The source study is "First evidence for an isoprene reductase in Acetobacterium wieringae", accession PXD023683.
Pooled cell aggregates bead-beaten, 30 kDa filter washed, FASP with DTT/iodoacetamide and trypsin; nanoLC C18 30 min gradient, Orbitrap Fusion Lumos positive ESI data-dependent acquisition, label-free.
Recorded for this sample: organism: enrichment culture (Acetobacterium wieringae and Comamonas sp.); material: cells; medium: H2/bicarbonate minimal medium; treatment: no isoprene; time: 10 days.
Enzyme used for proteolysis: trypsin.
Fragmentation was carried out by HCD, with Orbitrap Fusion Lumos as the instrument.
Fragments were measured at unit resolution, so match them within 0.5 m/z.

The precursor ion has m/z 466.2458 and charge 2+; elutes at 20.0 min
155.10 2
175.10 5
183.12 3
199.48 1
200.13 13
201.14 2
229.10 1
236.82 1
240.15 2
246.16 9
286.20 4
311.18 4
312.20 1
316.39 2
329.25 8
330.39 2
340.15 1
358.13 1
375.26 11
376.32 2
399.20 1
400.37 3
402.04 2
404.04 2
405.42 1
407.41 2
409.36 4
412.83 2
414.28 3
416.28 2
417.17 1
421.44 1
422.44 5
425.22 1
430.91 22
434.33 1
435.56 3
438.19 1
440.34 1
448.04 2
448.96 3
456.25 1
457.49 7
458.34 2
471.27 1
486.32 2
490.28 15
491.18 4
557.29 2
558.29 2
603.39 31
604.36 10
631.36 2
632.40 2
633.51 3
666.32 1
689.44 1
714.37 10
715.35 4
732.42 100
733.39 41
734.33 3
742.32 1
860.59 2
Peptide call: AKEIDEAR (confident)
Chemical formula: C38H66N12O15 | Calculated monoisotopic mass: 930.4771 Da | Observed mass: 930.477 Da | Order taken from the database: none
Identified fragments:
y(1)	175.10
b(2)-NH3	183.12
b(2)	200.13
y(2)	246.16
b(3)-H2O	311.18
b(3)	329.25
y(3)	375.26
y(3) M+1	376.32
a(4)	414.28
y(7)^2	430.91
prec-H2O^2	457.49
y(4)	490.28
y(4) M+1	491.18
y(5)	603.39
y(5) M+1	604.36
y(6)-H2O	714.37
y(6)	732.42
y(6) M+1	733.39